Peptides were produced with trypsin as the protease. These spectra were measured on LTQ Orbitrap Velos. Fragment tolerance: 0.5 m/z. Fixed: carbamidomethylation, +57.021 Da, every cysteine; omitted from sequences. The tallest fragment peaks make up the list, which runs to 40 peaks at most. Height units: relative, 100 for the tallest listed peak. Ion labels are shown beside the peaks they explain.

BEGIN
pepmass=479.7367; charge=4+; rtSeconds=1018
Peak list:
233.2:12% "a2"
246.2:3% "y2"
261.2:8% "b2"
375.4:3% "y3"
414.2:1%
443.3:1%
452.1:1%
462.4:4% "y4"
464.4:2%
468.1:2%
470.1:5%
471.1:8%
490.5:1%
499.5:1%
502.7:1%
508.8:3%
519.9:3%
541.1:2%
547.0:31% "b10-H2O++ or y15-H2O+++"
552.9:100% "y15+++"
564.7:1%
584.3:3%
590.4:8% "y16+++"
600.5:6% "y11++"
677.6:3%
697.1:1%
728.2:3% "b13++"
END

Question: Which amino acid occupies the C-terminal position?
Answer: Arginine, R.

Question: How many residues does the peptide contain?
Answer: A total of 17 residues.

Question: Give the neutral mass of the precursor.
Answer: From (m/z − 1.00728) × 4 we get 1914.918 Da.

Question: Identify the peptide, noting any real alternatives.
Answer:
  FIVDNKAGHQENTSEAR (confidence 0.99)

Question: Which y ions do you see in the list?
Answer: y2, y3, y4, y11, y15 and y16.

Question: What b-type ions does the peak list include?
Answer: b2 and b13.

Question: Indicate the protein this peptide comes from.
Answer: Vesicle-associated protein 1-1 (PVA11, Q8VZ95), residues 179 to 195 (not unique: other genes encoding it, 1).

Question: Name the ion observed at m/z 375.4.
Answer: The annotation at m/z 375.4 is y3, which stands for the last 3 residues (EAR), charge 1+.